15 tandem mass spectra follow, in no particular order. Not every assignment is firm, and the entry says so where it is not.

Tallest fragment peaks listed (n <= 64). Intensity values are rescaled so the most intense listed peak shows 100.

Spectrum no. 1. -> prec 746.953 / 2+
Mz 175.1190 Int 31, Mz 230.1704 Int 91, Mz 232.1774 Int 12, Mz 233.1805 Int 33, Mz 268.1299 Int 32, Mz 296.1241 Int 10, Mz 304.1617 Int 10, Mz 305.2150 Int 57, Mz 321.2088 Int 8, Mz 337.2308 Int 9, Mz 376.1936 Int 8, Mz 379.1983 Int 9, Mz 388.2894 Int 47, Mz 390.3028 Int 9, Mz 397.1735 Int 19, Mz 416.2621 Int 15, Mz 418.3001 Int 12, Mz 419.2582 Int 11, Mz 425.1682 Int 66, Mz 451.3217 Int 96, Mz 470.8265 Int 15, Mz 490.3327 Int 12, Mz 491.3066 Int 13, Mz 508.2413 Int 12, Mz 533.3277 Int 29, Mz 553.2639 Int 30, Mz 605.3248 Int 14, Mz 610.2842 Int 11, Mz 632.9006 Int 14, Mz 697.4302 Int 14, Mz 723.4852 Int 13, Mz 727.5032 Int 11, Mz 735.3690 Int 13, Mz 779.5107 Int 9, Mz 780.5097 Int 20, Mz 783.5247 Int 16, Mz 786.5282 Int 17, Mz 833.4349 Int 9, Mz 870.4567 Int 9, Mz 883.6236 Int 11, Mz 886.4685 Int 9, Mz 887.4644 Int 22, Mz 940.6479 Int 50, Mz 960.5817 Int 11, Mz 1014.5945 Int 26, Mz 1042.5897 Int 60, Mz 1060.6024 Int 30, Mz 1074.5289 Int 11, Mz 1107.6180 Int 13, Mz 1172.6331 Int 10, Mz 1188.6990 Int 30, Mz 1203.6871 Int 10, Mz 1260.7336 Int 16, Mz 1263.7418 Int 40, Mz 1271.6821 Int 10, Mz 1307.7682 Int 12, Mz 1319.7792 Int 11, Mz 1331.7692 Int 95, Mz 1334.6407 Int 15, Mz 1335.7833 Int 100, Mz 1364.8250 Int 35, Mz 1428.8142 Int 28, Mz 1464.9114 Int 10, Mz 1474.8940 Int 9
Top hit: no confident match

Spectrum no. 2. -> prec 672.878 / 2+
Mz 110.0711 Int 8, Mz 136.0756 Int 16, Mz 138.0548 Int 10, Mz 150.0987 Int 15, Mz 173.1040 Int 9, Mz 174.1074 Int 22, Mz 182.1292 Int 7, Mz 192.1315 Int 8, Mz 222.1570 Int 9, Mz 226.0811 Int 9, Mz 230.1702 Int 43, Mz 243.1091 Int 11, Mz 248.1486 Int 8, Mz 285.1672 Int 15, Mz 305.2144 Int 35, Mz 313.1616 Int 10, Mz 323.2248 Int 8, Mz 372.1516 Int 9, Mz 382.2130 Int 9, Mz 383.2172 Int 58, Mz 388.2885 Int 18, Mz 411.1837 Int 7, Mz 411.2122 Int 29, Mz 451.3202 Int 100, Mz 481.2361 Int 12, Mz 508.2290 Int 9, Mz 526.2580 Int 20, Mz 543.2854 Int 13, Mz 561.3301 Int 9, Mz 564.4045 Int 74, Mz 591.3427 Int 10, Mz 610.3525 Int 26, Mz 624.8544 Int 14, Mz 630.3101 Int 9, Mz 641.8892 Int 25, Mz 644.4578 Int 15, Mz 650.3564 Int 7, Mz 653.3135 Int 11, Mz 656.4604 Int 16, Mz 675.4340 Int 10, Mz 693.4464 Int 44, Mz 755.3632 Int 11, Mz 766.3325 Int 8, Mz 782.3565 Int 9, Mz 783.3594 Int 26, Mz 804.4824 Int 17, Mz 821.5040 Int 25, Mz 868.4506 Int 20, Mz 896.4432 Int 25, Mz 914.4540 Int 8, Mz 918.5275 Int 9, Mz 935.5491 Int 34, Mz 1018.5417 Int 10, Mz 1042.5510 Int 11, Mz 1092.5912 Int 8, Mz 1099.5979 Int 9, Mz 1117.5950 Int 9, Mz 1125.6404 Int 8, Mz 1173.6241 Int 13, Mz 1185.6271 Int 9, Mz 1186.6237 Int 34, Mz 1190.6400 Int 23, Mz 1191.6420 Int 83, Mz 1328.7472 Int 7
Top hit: none found

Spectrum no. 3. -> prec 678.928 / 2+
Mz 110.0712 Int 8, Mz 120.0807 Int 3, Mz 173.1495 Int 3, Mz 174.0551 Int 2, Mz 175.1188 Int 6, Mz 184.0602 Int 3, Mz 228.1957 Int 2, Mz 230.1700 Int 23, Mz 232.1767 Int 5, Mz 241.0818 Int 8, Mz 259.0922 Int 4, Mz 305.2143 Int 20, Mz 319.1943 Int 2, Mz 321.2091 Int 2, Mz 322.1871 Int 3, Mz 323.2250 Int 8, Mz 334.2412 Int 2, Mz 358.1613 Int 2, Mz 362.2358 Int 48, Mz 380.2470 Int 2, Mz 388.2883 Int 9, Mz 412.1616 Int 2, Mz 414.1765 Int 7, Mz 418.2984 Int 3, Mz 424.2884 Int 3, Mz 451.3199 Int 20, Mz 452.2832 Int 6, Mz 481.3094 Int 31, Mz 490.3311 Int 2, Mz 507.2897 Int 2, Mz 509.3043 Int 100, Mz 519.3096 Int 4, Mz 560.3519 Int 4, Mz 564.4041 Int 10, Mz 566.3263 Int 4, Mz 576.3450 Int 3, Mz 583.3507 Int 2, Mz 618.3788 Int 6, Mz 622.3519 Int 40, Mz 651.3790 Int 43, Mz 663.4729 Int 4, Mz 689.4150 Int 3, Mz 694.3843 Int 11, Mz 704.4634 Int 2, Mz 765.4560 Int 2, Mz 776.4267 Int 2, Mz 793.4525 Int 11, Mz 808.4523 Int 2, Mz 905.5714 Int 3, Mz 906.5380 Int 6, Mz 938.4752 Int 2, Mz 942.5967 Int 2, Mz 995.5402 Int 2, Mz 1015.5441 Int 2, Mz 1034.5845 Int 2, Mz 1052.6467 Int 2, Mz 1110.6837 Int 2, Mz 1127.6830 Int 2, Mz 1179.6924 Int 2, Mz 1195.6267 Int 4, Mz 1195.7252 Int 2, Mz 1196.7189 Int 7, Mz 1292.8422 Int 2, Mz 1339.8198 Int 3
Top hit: no peptide assigned

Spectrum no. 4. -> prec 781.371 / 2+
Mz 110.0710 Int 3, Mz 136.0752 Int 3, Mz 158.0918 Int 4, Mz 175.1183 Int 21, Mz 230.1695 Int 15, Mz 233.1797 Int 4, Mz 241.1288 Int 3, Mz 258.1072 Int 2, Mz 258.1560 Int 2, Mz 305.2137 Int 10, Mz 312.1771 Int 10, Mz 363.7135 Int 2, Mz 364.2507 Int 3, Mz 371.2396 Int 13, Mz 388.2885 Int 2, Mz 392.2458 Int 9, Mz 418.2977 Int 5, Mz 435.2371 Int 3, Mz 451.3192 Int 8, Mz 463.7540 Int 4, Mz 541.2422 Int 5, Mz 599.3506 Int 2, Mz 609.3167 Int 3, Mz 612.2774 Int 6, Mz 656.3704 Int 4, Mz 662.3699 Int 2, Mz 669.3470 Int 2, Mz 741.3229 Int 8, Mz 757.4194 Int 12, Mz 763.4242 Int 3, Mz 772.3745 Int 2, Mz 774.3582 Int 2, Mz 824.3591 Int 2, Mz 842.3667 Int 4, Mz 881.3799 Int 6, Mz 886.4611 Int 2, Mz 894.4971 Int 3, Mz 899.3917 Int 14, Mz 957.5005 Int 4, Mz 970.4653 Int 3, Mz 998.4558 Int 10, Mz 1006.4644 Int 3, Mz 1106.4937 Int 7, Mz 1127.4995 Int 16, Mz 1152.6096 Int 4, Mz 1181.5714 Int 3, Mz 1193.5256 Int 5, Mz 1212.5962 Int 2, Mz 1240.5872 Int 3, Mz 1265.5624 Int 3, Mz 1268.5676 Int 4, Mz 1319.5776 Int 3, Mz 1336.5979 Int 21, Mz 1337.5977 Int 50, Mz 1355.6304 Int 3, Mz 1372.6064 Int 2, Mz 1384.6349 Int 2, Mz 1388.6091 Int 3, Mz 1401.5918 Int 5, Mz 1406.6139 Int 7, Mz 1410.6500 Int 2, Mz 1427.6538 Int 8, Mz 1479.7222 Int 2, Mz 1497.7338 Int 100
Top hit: unassigned

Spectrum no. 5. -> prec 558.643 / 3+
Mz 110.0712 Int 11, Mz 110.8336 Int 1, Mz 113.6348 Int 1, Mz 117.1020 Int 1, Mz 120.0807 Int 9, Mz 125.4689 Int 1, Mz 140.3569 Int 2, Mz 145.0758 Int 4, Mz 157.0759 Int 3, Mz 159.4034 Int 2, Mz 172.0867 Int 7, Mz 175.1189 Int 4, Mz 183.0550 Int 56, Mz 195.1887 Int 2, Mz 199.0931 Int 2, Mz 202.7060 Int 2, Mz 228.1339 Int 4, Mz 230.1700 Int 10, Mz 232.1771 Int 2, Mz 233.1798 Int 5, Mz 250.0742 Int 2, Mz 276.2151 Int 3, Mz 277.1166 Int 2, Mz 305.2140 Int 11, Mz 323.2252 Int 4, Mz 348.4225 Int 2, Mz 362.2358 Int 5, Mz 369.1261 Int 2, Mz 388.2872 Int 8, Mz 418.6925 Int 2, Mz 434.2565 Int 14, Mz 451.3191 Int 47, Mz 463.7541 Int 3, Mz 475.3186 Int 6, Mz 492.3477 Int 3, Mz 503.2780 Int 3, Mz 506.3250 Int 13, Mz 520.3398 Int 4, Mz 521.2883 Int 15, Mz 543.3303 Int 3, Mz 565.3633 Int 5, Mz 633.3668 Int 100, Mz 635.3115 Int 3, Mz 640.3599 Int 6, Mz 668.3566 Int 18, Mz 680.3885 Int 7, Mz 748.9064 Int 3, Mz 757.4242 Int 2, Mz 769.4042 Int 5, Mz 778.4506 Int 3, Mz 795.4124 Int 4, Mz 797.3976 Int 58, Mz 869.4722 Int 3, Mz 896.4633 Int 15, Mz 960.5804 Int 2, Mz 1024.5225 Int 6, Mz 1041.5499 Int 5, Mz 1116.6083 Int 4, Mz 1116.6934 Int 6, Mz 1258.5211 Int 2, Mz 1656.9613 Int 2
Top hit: unassigned

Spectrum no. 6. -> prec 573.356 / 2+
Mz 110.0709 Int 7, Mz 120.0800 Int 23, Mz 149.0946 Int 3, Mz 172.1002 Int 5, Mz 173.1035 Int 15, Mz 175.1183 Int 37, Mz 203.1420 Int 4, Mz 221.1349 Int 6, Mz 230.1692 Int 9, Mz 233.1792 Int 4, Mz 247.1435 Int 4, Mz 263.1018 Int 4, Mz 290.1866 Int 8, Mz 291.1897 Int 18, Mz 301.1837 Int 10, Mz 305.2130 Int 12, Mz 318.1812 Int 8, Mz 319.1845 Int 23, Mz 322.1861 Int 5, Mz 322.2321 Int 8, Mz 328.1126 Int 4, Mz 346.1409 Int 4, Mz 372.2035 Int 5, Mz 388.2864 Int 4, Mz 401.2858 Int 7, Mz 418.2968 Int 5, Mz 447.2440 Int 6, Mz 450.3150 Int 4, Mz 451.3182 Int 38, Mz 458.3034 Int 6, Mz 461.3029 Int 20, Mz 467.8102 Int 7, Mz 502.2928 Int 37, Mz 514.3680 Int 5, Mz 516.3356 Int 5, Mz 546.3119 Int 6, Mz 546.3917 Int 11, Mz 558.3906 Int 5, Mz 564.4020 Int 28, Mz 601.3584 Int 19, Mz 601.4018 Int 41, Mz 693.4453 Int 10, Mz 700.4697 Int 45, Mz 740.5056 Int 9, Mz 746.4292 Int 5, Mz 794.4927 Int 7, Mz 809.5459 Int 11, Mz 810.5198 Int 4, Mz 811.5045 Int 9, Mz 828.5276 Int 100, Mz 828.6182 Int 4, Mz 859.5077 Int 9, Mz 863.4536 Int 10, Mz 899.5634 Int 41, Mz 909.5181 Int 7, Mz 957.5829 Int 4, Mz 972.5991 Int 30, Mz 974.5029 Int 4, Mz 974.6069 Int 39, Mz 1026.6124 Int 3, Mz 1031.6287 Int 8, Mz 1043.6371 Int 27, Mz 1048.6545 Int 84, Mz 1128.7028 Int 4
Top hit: none found

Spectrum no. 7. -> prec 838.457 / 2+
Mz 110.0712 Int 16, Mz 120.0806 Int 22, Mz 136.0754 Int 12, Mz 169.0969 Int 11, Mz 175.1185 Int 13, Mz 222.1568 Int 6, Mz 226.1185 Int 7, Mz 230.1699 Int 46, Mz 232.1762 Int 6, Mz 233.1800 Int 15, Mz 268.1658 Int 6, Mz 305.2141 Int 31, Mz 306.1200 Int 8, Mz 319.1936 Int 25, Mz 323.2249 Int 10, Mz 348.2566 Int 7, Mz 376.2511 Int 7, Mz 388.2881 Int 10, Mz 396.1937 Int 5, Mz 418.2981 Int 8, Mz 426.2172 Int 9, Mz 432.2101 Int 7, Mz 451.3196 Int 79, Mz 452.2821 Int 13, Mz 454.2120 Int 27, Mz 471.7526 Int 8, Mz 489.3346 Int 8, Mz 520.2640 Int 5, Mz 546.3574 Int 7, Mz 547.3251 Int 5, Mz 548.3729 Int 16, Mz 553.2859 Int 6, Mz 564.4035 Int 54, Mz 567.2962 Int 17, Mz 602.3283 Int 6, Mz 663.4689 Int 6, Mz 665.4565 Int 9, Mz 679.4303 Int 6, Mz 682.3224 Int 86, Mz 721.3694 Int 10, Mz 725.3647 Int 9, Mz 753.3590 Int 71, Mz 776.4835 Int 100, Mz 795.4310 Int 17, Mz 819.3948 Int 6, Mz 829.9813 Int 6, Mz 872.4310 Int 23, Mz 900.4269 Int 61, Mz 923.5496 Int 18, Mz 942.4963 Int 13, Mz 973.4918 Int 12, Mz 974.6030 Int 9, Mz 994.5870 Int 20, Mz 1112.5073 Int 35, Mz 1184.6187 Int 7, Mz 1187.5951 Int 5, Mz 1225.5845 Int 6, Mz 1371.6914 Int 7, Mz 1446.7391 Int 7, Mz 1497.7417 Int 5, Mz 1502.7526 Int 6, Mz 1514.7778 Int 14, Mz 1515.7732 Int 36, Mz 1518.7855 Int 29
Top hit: none found

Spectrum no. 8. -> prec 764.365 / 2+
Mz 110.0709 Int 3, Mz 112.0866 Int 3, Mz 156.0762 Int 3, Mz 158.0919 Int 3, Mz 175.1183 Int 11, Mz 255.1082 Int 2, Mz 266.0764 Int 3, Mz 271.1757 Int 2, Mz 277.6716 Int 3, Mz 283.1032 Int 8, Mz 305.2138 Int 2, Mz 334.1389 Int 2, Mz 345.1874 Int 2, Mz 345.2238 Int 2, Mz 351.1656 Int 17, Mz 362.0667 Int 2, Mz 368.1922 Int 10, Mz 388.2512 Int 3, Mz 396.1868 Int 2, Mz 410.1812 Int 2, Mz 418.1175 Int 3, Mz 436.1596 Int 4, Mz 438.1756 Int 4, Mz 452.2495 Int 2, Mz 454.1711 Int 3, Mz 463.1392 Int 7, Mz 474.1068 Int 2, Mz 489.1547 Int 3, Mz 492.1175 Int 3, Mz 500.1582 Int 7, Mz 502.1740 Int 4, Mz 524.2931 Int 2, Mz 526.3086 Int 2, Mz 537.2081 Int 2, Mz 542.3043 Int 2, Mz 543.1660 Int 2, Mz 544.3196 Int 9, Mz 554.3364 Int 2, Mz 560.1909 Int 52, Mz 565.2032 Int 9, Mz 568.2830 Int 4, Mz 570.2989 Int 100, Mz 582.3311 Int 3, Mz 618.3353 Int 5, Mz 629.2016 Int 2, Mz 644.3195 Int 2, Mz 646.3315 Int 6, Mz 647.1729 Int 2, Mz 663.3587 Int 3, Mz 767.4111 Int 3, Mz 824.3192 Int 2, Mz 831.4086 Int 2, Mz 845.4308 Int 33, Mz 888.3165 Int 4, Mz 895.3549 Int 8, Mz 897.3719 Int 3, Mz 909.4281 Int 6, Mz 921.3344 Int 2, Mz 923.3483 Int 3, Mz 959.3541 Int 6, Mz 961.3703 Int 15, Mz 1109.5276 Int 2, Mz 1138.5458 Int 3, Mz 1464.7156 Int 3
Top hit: none found

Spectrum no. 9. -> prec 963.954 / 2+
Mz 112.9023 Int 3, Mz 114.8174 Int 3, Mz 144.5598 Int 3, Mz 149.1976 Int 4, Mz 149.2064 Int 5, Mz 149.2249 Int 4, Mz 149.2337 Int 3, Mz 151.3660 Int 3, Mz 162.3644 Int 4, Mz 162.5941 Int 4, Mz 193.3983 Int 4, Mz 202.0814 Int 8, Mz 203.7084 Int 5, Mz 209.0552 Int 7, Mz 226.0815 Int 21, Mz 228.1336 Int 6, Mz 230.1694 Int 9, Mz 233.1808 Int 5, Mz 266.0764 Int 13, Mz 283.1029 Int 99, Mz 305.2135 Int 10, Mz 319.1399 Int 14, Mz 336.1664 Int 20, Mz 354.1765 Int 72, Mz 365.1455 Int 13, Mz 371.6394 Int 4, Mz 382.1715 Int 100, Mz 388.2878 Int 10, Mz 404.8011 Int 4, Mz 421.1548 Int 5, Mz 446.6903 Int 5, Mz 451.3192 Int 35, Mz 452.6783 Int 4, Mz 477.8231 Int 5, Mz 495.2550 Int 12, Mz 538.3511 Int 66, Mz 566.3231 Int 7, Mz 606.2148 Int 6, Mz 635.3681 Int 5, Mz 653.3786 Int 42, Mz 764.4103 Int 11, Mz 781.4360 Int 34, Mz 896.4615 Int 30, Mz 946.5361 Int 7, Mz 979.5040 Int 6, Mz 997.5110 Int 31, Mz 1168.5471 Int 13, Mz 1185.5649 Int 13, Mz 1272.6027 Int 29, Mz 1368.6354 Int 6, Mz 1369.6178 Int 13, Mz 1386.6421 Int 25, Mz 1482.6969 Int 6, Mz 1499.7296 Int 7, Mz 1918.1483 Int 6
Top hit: not identified

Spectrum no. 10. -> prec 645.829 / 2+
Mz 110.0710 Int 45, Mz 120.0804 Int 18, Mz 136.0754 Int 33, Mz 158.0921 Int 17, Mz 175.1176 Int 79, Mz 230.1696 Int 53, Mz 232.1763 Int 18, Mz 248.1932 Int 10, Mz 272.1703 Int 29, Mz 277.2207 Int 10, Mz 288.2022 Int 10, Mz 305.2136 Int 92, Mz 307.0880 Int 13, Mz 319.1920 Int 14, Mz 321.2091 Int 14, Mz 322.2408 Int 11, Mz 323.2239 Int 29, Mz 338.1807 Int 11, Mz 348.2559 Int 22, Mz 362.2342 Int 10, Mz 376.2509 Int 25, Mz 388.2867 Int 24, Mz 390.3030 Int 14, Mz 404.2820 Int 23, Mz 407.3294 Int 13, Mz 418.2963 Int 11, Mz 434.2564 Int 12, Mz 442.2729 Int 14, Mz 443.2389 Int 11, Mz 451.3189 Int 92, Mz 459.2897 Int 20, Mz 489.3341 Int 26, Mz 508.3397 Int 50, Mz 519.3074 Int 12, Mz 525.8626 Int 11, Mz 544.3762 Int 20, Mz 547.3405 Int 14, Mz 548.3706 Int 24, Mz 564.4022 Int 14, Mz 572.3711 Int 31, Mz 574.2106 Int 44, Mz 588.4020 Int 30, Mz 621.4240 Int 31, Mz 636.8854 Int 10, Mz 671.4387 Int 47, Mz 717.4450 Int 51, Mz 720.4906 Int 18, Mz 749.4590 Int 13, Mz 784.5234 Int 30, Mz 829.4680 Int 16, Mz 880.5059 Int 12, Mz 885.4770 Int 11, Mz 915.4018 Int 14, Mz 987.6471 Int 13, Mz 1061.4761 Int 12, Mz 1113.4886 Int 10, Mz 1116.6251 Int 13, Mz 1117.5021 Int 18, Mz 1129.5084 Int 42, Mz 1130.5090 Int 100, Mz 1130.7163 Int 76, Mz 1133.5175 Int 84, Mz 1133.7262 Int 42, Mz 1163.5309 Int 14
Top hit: [+304.2071]-ALVEYSC[+45.9877]R
Confidence: medium
Other candidates: none in contention
Fragment matches: {"cleaved tag": 305.21, "y_1+": 175.12, "b_4+": 717.45, "y_4+": 574.21, "Imm-Y": 136.08, "b_3+": 588.40, "b_2+": 489.33, "b_1+": 376.25, "a_1+": 348.26, "y_1-NH3+": 158.09, "y_7+": 915.40, "y_2-NH3+": 307.09, "b_5+": 880.51}

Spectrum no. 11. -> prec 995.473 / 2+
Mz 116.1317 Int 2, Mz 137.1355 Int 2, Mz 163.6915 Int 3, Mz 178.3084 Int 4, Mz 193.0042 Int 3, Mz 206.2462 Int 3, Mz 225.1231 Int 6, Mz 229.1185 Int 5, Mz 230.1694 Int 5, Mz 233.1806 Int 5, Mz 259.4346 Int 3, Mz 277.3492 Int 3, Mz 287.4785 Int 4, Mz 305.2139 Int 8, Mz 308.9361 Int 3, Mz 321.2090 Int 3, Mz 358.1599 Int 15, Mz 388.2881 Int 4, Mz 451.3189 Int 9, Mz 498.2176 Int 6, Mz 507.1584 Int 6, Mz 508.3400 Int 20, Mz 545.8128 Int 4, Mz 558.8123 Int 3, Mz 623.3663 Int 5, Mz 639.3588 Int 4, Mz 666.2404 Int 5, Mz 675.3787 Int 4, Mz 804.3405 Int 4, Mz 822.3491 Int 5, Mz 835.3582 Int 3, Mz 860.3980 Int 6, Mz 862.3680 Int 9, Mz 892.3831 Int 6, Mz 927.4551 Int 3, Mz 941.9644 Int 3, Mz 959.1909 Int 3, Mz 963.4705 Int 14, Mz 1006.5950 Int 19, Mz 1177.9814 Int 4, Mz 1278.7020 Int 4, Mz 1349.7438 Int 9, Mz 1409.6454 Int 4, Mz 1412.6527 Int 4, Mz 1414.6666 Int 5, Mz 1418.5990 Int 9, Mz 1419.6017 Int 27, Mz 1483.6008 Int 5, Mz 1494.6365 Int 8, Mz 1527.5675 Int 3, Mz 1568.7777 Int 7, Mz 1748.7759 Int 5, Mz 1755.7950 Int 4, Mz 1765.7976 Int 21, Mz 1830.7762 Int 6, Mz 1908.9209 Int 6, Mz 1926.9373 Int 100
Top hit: [+42.0106]-SLDC[+45.9877]AAGSTM[+15.9949]GRLDGK[+304.2071]
Confidence: fairly high
Other candidates: none in contention
Fragment matches: {"y_2+": 508.34, "b_3+": 358.16, "p-CH4SO++": 963.47, "b_14-CH4SO+": 1418.60, "y_1+": 451.32, "cleaved tag": 305.21, "y_13-CH4SO+": 1568.78, "b_4+": 507.16, "b_2-H2O+": 225.12, "y_3+": 623.37}

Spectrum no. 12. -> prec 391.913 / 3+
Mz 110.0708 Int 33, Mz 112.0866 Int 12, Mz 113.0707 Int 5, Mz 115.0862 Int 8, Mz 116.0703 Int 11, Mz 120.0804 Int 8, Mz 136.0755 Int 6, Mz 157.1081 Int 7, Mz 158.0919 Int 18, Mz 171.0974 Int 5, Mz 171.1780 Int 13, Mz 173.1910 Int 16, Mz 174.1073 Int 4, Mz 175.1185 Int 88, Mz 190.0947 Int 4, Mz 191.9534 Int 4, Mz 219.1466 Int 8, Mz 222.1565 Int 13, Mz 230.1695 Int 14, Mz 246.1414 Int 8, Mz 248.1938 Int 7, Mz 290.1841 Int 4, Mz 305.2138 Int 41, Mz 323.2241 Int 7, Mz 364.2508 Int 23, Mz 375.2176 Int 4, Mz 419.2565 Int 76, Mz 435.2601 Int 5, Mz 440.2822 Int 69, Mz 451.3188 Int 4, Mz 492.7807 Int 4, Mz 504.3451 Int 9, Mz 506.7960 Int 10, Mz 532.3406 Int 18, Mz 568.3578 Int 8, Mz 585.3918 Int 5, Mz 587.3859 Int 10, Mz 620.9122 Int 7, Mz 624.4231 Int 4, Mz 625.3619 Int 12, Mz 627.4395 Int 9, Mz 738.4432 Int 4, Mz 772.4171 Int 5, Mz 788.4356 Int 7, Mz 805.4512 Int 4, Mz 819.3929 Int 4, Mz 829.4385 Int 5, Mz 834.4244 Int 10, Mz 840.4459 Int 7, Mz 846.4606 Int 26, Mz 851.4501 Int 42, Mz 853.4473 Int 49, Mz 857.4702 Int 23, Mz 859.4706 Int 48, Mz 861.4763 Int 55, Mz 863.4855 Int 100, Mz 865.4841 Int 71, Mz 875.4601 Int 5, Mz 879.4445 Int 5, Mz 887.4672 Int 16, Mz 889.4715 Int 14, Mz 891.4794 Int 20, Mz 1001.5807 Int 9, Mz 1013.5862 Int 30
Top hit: unassigned

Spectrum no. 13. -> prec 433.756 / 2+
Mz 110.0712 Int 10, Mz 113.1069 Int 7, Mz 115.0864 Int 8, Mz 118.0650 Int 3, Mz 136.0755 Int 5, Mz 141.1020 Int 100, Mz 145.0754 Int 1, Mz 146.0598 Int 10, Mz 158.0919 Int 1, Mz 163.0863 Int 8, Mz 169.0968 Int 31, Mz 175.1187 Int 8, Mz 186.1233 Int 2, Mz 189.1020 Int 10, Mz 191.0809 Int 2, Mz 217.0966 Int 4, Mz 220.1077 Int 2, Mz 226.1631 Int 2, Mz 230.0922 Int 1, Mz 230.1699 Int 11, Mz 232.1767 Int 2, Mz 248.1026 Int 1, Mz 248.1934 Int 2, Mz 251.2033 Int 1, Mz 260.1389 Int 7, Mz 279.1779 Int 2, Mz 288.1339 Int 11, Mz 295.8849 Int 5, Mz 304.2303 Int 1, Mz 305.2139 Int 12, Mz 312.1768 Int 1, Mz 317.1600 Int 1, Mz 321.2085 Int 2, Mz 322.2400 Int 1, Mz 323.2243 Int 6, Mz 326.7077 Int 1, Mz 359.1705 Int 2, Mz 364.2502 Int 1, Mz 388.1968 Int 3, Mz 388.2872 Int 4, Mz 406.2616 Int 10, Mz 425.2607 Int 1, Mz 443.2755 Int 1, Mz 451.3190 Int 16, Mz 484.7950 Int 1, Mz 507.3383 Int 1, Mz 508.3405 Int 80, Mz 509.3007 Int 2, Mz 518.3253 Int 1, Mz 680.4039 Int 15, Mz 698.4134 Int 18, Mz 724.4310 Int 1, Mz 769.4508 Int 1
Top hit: unassigned

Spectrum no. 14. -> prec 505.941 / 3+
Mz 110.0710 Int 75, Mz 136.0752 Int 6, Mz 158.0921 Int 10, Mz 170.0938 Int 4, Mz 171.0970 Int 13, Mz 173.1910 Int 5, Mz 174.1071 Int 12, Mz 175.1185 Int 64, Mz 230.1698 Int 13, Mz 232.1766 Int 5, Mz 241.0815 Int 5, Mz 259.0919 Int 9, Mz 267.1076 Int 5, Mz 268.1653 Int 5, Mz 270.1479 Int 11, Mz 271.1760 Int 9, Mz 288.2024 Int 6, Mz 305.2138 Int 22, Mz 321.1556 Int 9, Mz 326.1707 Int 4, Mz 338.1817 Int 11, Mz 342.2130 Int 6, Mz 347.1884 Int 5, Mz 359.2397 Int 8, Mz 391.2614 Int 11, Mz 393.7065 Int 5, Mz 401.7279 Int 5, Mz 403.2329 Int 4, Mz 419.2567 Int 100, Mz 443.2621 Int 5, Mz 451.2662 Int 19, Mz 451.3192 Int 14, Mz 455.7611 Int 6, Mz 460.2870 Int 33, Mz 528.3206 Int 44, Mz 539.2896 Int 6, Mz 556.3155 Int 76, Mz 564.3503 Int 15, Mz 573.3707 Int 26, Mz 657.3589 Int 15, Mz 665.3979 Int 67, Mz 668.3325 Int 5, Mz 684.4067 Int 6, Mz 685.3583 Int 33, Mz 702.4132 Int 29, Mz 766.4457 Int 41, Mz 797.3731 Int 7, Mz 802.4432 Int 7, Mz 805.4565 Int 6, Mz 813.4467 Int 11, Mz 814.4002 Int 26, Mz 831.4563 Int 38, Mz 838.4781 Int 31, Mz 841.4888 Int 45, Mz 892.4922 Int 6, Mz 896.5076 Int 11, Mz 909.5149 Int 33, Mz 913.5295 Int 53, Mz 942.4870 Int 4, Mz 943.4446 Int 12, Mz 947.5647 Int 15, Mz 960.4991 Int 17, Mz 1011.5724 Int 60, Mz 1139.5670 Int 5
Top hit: [TMTpro]-NHEEEITALR
Confidence: high
Other candidates: none in contention
Fragment matches: {"b_1+": 419.26, "b_2+": 556.32, "Imm-H": 110.07, "y_1+": 175.12, "a_2+": 528.32, "y_7+": 831.46, "b_3+": 685.36, "y_4+": 460.29, "y_6+": 702.41, "y_5+": 573.37, "b_4+": 814.40, "cleaved tag": 305.21, "y_8+": 960.50, "a_3+": 657.36, "b_5+": 943.44, "b_2-NH3++": 270.15, "y_7-H2O+": 813.45, "a_1+": 391.26, "y_1-NH3+": 158.09, "internal EE": 259.09, "y_2-NH3+": 271.18, "y_3+": 359.24, "b_4-NH3+": 797.37, "y_6-H2O+": 684.41, "y_2+": 288.20, "y_3-NH3+": 342.21, "b_2-NH3+": 539.29, "b_3-NH3+": 668.33, "internal EE-H2O": 241.08, "b_7-H2O+": 1139.57, "internal HE": 267.11, "y_4-NH3+": 443.26, "y_8-H2O+": 942.49}

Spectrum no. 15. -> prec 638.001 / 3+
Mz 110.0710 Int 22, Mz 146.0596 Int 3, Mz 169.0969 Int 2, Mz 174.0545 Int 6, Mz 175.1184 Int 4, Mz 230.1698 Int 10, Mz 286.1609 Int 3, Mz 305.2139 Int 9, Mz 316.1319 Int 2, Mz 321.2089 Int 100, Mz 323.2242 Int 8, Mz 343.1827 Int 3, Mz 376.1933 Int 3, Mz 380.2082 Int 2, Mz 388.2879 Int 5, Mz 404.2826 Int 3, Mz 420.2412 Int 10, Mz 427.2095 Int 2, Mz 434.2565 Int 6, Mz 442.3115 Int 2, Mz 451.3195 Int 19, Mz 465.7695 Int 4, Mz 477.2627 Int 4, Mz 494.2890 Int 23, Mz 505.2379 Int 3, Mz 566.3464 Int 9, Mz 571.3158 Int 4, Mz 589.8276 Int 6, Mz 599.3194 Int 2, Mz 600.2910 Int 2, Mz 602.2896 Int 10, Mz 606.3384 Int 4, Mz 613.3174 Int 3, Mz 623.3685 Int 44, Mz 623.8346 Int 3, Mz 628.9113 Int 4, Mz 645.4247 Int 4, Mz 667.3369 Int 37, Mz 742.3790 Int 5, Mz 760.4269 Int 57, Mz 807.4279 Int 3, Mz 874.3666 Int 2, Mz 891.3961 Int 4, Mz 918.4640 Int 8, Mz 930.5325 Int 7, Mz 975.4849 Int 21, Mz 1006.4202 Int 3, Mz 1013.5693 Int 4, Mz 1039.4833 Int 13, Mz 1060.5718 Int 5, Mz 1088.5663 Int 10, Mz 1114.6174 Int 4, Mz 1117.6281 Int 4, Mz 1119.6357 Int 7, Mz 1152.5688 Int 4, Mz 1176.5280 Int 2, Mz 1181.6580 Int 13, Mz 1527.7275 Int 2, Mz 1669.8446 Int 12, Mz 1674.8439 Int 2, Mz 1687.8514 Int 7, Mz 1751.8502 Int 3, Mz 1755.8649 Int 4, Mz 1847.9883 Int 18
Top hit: no reliable match

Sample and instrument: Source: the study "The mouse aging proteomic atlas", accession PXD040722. Sample organism: Mus musculus. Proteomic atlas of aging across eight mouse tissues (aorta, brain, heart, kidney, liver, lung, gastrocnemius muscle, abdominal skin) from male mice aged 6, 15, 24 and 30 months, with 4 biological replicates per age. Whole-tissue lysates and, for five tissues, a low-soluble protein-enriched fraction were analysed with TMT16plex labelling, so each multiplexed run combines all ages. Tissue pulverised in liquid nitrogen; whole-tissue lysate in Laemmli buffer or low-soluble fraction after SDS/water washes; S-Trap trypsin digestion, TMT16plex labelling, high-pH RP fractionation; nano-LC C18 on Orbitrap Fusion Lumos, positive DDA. Digestion: trypsin. Tandem mass spectra were obtained on Orbitrap Fusion Lumos.